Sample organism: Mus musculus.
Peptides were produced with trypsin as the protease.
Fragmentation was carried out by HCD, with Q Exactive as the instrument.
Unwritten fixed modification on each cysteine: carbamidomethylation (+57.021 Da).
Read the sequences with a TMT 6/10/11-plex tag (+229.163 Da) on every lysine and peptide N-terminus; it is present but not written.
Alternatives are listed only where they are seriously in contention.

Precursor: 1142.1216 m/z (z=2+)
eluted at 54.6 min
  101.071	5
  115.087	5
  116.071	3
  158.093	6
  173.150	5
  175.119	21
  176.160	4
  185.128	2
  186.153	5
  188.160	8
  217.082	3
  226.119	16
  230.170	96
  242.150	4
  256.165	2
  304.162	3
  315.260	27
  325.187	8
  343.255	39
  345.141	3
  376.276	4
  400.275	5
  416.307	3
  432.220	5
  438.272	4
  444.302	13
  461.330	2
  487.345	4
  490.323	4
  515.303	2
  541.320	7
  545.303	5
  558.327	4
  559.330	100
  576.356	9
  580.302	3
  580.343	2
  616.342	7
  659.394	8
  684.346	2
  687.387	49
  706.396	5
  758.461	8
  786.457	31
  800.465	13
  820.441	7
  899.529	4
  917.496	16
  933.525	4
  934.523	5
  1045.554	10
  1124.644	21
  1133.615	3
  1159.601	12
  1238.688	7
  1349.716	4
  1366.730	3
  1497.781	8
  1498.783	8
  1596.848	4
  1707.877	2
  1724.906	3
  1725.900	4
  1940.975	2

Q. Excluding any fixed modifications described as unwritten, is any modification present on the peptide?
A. No, nothing to report.

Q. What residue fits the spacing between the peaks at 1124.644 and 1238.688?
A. They sit 114.044 apart, and that matches asparagine (N) (residue mass 114.043).

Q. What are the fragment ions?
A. imm Q at 101.071, y1-17 at 158.093, y1 at 175.119, internal LA at 185.128, internal TD at 217.082, internal PQ at 226.119, tag ion at 230.170, internal LQ at 242.150, internal LAA at 256.165, y2 at 304.162, a1 at 315.260, internal PQV at 325.187, b1 at 343.255, internal TDQ at 345.141, a2 at 416.307, y3 at 432.220, internal PQVL at 438.272, b2 at 444.302, b3-18 at 541.320, y4 at 545.303, b3 at 559.330, internal PQVLAA at 580.343, y5 at 616.342, a4 at 659.394, b4 at 687.387, a5 at 758.461, b5 at 786.457, y7 at 800.465, y8 at 899.529, b6 at 917.496, b7 at 1045.554, y10 at 1124.644, p-17^2 at 1133.615, b8 at 1159.601, y11 at 1238.688, y12-17 at 1349.716, y12 at 1366.730, y13 at 1497.781, y13 13C at 1498.783, b12 at 1596.848, y15-17 at 1707.877, y15 at 1724.906, y15 13C at 1725.900, y17 at 1940.975

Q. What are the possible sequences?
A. LTDQVMQNPQVLAALQER (confident, 99%)